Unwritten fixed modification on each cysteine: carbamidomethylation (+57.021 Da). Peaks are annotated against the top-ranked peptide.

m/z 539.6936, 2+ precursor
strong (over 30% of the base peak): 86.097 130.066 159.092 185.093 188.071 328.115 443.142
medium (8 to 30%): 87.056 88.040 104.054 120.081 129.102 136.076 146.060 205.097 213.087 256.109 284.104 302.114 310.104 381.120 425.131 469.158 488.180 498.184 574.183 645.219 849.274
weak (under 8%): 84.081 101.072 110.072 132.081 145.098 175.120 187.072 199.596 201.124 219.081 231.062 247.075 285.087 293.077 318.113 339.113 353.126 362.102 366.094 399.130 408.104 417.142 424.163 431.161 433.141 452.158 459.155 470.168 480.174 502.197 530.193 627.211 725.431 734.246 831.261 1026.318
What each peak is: 205.097 [y1], 213.087 [b2], 328.115 [b3], 443.142 [b4], 574.183 [b5], 645.219 [b6], 302.114 [y2-NH3], 417.142 [y3-NH3], 488.180 [y4-NH3], 734.246 [y6-NH3], 849.274 [y7-NH3], 310.104 [b3-H2O], 425.131 [b4-H2O], 627.211 [b6-H2O], 88.040 [a1], 185.093 [a2], 187.072 [internal AD], 219.081 [internal DM-CO], 231.062 [internal DD], 247.075 [internal DM], 318.113 [internal DMA], 362.102 [internal DDM], 433.141 [internal DDMA], 459.155 [internal PDDM], 530.193 [internal PDDMA], 87.056 [imm(N)], 104.054 [imm(M)], 159.092 [imm(W)]
Suggested sequence: DPDDMADNW (very strong)
Calculated monoisotopic mass: 1077.3709 Da
Error: +1.6 ppm
Bonds covered: 6 of 8
Protein: Flagellar filament outer layer protein FlaA (FUT82_03555, A0A0B7GZY4)
Protein positions: 243-251
Order not shown by the fragments: D1-P2, D7-N8

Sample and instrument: The sample: organism: Treponema phagedenis; material: cell pellet. Protease used: trypsin. The instrument was Q Exactive.